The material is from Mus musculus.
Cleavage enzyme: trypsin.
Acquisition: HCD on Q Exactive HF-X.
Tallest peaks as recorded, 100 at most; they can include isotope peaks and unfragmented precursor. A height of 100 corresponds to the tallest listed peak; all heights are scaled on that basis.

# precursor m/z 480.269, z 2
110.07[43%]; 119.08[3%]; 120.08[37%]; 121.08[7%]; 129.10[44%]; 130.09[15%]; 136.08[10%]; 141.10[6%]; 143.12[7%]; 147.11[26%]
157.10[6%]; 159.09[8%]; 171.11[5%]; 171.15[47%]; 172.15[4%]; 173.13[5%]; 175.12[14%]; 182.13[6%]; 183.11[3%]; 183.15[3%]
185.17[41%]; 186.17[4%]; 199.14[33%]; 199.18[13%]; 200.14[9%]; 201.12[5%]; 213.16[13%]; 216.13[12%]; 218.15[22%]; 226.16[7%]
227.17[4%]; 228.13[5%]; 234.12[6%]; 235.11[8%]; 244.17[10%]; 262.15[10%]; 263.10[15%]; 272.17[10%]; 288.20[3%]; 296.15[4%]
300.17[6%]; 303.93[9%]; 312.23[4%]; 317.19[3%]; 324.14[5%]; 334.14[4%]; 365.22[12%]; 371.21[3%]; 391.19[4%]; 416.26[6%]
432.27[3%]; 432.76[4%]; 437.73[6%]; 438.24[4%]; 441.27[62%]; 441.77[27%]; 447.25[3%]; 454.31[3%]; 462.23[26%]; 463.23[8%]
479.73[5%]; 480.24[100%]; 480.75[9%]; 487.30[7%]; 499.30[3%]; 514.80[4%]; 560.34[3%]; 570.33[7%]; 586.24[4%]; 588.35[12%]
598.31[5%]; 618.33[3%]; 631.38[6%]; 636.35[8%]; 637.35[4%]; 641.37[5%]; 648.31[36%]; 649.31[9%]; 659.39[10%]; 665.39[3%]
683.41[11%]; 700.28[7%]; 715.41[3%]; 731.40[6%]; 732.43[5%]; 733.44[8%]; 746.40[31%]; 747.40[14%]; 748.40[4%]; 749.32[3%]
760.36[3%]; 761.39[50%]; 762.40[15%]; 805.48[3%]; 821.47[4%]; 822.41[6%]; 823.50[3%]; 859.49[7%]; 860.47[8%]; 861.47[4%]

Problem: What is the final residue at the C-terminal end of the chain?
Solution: Arginine, written R.

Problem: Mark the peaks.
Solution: 159.09 immonium W, 171.15 a2, 172.15 a2 13C, 175.12 y1, 199.14 b2, 262.15 y2, 312.23 b3, 371.21 int. LWA, 391.19 y3, 462.23 y4, 648.31 y5, 649.31 y5 13C, 761.39 y6, 762.40 y6 13C

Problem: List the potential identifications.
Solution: VVLWAESR
Conf.: secure, 99%
Other candidates: none
Likely also present: SGKSPILVATAVAAR/3 at m/z 480.96, with 317.19 y3, 416.26 y4, 487.30 y5, 570.33 b6, 588.35 y6, 659.39 y7, 683.41 b7